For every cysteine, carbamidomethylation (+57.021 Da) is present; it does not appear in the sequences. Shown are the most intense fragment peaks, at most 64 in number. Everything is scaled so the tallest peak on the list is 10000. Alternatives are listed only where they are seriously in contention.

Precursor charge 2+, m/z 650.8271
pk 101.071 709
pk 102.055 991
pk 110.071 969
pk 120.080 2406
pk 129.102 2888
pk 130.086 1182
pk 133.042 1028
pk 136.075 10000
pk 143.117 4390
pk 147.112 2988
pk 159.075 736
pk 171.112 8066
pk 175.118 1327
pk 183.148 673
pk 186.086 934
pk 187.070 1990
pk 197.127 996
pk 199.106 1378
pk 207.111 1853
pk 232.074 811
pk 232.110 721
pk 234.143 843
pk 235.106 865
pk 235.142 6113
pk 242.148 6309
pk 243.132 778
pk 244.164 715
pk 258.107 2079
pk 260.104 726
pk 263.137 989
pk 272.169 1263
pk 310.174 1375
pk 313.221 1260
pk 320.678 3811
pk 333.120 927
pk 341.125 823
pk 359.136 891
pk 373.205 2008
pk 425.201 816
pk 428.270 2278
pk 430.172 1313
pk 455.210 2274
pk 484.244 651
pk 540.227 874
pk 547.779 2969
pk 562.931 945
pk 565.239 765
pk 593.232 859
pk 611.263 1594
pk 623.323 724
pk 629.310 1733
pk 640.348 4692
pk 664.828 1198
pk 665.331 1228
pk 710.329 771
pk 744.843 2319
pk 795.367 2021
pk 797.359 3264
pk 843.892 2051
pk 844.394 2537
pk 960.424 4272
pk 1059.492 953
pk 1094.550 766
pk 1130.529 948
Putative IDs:
- VAAVYSVADDYK	99%
PTMs: none
Chemical formula: C59H89N13O20
Precursor error: +3.8 ppm
Matched intensity: 41%
Bonds covered: 10 of 11
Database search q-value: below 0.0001
Protein: WD repeat domain 1 (WDR1, A0A671UEA4)
Position in protein: 508-519
Protein's organism: Sparus aurata
Order not shown by the fragments: V1-A2
Assigned peaks: 136.08 = imm Y; 171.11 = b2; 242.15 = b3; 143.12 = a2; 960.42 = y8; 797.36 = y7; 147.11 = y1; 129.10 = y1-H2O; 611.26 = y5; 310.17 = y2; 130.09 = y1-NH3; 1059.49 = y9; 1130.53 = y10; 540.23 = y4; 425.20 = y3; 710.33 = y6

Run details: Sample origin: Sparus aurata. Experimental condition: material: skin mucus; treatment: repeated net-handling. Proteolytic enzyme: trypsin. Source instrument: Q Exactive.